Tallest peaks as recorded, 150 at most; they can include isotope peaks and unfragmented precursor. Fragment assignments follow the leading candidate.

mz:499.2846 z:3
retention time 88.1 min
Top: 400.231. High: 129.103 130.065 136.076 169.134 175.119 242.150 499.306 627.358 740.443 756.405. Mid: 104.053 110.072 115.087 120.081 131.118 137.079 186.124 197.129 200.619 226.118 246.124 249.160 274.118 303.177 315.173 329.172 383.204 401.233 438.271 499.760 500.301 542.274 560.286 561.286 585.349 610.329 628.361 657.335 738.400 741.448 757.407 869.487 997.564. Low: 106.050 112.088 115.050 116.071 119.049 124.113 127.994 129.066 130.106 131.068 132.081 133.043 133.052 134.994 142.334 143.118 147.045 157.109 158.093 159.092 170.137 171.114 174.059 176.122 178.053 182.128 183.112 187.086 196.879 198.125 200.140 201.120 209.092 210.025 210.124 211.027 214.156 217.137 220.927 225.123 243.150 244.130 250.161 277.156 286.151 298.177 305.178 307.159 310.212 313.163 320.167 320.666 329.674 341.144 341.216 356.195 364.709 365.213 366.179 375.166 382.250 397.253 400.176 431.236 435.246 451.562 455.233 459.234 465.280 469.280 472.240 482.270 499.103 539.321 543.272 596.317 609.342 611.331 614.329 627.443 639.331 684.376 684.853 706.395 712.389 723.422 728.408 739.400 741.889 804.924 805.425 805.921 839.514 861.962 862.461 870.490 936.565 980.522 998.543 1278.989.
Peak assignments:
- y1, 175.119
- y2, 303.177
- y3, 400.231
- y3(2+), 200.619
- y5, 627.358
- y6, 740.443
- y7, 839.514
- y8, 936.565
- b2, 186.124
- b4, 459.234
- b5, 560.286
- b6, 657.335
- b6(2+), 329.172
- b7, 756.405
- b8, 869.487
- b8(2+), 435.246
- y1-H2O, 157.109
- y1-NH3, 158.093
- y2-NH3, 286.151
- y3-NH3, 383.204
- y4-NH3, 482.270
- y5-NH3, 610.329
- y6-NH3, 723.422
- b5-H2O, 542.274
- b6-H2O, 639.331
- b6-H2O(2+), 320.167
- b7-H2O, 738.400
- b9-NH3, 980.522
- a7, 728.408
- int PV-CO, 169.134
- int PV, 197.129
- int PQ-CO, 198.125
- int LQ-CO, 214.156
- int PQ, 226.118
- int LQ, 242.150
- int SW-CO, 246.124
- int SW, 274.118
- int TPV, 298.177
- int PVL, 310.212
- int SWT, 375.166
- int PVLQ, 438.271
- imm. R-NH3, 112.088
- imm. W, 159.092
- int PV-CO+i, 170.137
- y1+i, 176.122
- y3(2+)+i, 201.120
- b6-H2O(2+)+i, 320.666
- b6(2+)+i, 329.674
- y3+i, 401.233
- b5-H2O+i, 543.272
- b5+i, 561.286
- y5-NH3+i, 611.331
- y5+i, 628.361
- b7-H2O+i, 739.400
- y6+i, 741.448
- b7+i, 757.407
- b8+i, 870.490
Candidate: GKSWTPVLQVPQR [near certain]
PTMs: none; Mass error: +0.9 ppm; Bond coverage: 9 of 12; Protein's organism: Leishmania tarentolae; Measured neutral mass: 1494.832 Da

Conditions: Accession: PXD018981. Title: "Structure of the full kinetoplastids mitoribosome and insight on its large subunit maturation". The study covers Leishmania tarentolae and Trypanosoma cruzi cruzi. Peptides were produced with trypsin as the protease. The spectra come from Q Exactive, and fragmentation was by HCD.